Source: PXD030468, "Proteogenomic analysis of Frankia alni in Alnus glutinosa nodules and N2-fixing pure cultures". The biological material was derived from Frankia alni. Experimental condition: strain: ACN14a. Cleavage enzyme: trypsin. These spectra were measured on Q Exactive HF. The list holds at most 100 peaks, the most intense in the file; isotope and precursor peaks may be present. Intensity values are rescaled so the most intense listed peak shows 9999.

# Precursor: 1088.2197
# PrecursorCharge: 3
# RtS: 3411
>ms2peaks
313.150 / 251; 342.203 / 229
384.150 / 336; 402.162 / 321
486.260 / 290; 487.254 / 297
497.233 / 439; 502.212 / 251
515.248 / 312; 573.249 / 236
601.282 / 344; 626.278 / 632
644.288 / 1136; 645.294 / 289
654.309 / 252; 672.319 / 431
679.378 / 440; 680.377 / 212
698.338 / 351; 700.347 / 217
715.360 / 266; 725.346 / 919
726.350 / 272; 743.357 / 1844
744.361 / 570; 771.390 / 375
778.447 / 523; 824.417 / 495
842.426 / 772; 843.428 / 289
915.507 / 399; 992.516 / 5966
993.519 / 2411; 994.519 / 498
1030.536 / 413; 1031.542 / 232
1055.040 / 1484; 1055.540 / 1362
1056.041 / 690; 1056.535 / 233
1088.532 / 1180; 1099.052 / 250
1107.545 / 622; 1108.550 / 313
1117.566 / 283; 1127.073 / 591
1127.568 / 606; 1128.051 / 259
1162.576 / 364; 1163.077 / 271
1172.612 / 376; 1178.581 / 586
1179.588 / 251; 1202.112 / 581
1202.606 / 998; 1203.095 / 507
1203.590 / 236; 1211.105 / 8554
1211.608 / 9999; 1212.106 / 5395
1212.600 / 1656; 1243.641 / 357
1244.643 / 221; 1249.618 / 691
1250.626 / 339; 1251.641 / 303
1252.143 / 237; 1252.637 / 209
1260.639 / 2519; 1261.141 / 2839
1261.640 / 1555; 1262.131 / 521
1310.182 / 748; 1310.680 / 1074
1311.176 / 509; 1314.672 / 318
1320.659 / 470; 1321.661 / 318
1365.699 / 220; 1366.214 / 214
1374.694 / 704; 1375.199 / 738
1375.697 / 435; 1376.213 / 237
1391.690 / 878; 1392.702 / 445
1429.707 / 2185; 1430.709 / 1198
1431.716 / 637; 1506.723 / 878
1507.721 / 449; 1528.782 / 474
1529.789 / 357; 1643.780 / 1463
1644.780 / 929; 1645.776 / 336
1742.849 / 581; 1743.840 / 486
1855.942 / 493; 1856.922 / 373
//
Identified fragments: 992.516 y9, 1107.545 y10, 1178.581 y11, 1249.618 y12, 1320.659 y13, 1391.690 y14, 1506.723 y15, 1643.780 y16, 1742.849 y17, 1855.942 y18, 1055.040 y21++, 1127.073 y23++, 1162.576 y24++, 1211.105 y25++, 1260.639 y26++, 1310.182 y27++, 1374.694 y28++, 402.162 b5, 515.248 b6, 644.288 b7, 743.357 b8, 842.426 b9, 1202.112 y25-H2O++, 1202.606 y25-NH3++, 1365.699 y28-H2O++, 384.150 b5-H2O, 497.233 b6-H2O, 626.278 b7-H2O, 725.346 b8-H2O, 824.417 b9-H2O, 487.254 a6, 715.360 a8, 313.150 internal PSQ, 342.203 internal LEV, 645.294 b7 iso1, 726.350 b8-H2O iso1, 744.361 b8 iso1, 843.428 b9 iso1, 993.519 y9 iso1, 994.519 y9 iso2, 1055.540 y21++ iso1, 1056.041 y21++ iso2, 1056.535 y21++ iso3, 1108.550 y10 iso1, 1127.568 y23++ iso1, 1163.077 y24++ iso1, 1179.588 y11 iso1, 1211.608 y25++ iso1, 1212.106 y25++ iso2, 1212.600 y25++ iso3, 1250.626 y12 iso1, 1251.641 y12 iso2, 1252.637 y12 iso3, 1261.141 y26++ iso1, 1261.640 y26++ iso2, 1262.131 y26++ iso3, 1310.680 y27++ iso1, 1311.176 y27++ iso2, 1321.661 y13 iso1, 1375.199 y28++ iso1, 1375.697 y28++ iso2, 1392.702 y14 iso1, 1507.721 y15 iso1, 1644.780 y16 iso1, 1645.776 y16 iso2, 1743.840 y17 iso1
Potential peptides:
- AADGSLEVVPAGSPGVLVHDAAAADPSQSFALSR - confident, 99%
Formula: C141H224N40O49
Error: +3.3 ppm
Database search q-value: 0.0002
Protein match: Oxidoreductase,beta-subunit (FRAAL1050, Q0RRV0)
Protein positions: 265-298
Observed mass: 3261.637 Da